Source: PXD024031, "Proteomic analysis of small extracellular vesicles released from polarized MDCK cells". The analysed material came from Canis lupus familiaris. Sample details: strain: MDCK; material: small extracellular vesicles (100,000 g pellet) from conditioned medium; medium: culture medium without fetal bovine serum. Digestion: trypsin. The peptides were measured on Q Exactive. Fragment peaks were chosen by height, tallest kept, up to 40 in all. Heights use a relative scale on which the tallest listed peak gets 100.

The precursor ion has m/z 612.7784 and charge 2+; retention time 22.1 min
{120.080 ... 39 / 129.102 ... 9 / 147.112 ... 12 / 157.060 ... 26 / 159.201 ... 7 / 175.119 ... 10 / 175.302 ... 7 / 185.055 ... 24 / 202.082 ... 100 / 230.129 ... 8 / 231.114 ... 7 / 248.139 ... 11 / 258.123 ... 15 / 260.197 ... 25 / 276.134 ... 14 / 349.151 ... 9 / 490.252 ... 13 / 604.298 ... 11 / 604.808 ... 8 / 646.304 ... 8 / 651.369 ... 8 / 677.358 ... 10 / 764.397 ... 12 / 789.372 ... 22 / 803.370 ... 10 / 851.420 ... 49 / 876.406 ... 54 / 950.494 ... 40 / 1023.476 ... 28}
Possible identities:
* SNFSNNADDIK (99%)
Modifications: none | Formula: C50H77N15O21 | Matched intensity: 56% | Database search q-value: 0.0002 | Protein: Chromobox 5 (CBX5, A0A8C0RTW7) | Location: 92-102
Peaks accounted for:
147.112 y1
260.197 y2
490.252 y4
789.372 y7
876.406 y8
1023.476 y9
202.082 b2
349.151 b3
129.102 y1-H2O
185.055 b2-NH3
120.080 imm. F